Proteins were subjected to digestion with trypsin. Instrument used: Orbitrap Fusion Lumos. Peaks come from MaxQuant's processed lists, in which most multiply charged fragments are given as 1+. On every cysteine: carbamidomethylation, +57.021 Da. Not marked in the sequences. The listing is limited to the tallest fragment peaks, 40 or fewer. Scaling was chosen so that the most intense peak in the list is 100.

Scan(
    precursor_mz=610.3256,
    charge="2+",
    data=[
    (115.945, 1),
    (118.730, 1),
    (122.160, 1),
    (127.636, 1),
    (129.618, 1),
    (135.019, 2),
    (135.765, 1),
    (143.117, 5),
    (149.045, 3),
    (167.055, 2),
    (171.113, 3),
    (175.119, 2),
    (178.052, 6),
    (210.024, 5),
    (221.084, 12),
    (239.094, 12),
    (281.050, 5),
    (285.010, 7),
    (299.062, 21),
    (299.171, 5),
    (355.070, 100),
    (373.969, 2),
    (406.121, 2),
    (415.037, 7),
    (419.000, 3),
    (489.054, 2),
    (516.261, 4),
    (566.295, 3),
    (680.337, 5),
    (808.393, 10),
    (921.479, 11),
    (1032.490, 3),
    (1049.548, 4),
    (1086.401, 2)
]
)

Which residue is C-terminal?
R, arginine.

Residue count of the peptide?
The peptide has 10 residues.

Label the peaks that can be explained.
175.119 → y1+
566.295 → y4+
680.337 → y5+
808.393 → y6+
921.479 → y7+
1049.548 → y8+
171.113 → b2+
299.171 → b3+
143.117 → a2+

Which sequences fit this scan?
GLQIQNDIYR, near certain, 99%

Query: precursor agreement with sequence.
The calculated value is m/z 610.3251, and the resulting error is +0.8 ppm.